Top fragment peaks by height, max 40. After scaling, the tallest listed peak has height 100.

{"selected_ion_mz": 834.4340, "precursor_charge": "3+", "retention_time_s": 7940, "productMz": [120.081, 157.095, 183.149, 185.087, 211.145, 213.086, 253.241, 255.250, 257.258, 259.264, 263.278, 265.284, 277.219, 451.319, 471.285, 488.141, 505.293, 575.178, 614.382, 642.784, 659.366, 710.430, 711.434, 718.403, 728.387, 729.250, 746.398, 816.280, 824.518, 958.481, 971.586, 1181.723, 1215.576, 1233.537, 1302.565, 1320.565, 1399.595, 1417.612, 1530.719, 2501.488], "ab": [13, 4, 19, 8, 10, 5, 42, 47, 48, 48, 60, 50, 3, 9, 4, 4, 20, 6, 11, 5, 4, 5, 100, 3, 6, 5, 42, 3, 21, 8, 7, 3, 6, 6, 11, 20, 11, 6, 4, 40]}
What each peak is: 451.319 = y1 +K(tmtpro); 614.382 = y2 +Y; 711.434 = y3 +P; 824.518 = y4 +L; 971.586 = y5 +F; 1181.723 = y7 +PL; 505.293 = b2 +(tmtpro)-AE; 659.366 = b4 +PG; 746.398 = b5 +S; 958.481 = b7 +PD; 1233.537 = b9 +C(cam)D; 1320.565 = b10 +S; 1417.612 = b11 +P; 728.387 = b5-H2O; 1302.565 = b10-H2O; 718.403 = a5; 183.149 = int PL-CO; 211.145 = int PL; 213.086 = int PD; 488.141 = int PDC(cam)D; 575.178 = int PDC(cam)DS; 120.081 = imm. F
Leading candidate: (tmtpro)-AEPGSPDC(cam)DSPLFLPYK(tmtpro) (99%)
PTMs: a TMTpro tag on the N-terminus, carbamidomethylation on C8 and a TMTpro tag on K17
Chemical formula: C101[13C]14H175N21[15N]4O34S
Bonds covered: 12 of 16
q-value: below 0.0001
Order taken from the database: A1-E2, P3-G4, P6-D7, C8-D9

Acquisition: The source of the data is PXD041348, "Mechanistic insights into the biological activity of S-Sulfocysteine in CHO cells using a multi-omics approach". The biological material was derived from Cricetulus griseus. Experimental condition: run type: fraction series; strain: CHO-K1 GS; material: cells; extract: tryptic peptides, high pH reversed-phase fraction; fraction: fraction 3. The peptides come from proteins digested with trypsin. What were the spectra measured on? timsTOF Pro.